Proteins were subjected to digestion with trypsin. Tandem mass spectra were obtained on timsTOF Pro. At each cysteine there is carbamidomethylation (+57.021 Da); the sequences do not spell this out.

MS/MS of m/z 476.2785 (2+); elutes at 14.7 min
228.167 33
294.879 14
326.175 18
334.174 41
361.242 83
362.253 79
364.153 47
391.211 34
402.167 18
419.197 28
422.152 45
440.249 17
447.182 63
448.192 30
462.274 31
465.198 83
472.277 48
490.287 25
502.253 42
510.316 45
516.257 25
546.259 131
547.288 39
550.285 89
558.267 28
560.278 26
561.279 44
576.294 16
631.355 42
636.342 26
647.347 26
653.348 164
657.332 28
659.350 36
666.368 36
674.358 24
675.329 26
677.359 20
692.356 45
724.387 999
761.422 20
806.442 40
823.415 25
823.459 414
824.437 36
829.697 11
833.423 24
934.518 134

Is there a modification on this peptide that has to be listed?
Nope.

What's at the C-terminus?
K, that is, lysine.

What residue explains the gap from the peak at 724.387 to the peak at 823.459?
The distance between the peaks is 99.072, which fits the residue mass of valine (V), 99.068.

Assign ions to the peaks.
361.24 -> y3 +LTK | 490.29 -> y4 +E | 724.39 -> y6 +SF | 823.46 -> y7 +V | 228.17 -> b2 +KV | 462.27 -> b4 +SF | 472.28 -> y4-H2O | 806.44 -> y7-NH3 | 334.17 -> internal VSF | 364.15 -> internal SFE

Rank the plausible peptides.
KVSFELTK
Est. probability: 90%
Next best: KVSFETLK (5%)
The peaks leave doubt about the order of one residue pair.

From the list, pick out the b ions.
b2 and b4.